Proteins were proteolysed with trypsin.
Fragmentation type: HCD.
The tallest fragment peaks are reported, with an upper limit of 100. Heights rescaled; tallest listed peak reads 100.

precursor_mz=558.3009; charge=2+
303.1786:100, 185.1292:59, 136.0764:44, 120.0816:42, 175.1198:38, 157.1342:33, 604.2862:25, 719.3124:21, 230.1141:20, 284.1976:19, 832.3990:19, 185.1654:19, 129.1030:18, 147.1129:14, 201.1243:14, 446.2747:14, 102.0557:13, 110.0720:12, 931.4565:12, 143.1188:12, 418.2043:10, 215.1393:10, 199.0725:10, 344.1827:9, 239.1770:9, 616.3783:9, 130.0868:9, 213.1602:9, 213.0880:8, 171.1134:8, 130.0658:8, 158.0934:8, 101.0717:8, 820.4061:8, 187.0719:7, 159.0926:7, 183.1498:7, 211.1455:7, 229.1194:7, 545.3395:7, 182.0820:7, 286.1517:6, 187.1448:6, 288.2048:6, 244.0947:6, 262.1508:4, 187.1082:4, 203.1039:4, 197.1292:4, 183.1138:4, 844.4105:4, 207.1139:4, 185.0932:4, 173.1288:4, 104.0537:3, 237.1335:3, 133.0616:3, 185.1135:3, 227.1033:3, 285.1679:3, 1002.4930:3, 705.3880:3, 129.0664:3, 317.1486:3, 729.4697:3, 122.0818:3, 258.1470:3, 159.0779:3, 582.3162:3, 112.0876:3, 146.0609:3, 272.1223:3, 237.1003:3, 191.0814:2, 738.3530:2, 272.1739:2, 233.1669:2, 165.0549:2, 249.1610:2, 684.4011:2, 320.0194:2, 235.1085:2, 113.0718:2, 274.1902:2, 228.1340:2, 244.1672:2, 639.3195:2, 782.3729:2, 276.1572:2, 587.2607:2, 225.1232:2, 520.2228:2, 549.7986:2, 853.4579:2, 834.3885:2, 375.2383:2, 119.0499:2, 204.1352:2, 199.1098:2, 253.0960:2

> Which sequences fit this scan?
  LAVLDWN(+0.98)QR [high, 99%]

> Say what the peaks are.
y2 = 303.1786, b2 = 185.1292, y1 = 175.1198, a2 = 157.1342, y4 = 604.2862, y5 = 719.3124, b3 = 284.1976, y6 = 832.3990, int VL-CO = 185.1654, int LD-CO = 201.1243, y7 = 931.4565, int AV-CO = 143.1188, y3 = 418.2043, int VL = 213.1602, int AV = 171.1134, y1-NH3 = 158.0934, Q immonium = 101.0717, W immonium = 159.0926, int LD = 229.1194, y2-NH3 = 286.1517, int N(+0.98)Q = 244.0947, y2-H2O = 285.1679, y8 = 1002.4930, R-NH3 immonium = 112.0876, y4-NH3 = 587.2607

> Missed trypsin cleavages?
Missed sites: 0.

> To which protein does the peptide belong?
Thialysine N-epsilon-acetyltransferase (SAT2, Q96F10), residues 127 to 135.

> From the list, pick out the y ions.
y1, y2, y3, y4, y5, y6, y7 and y8.

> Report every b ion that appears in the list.
b2 and b3.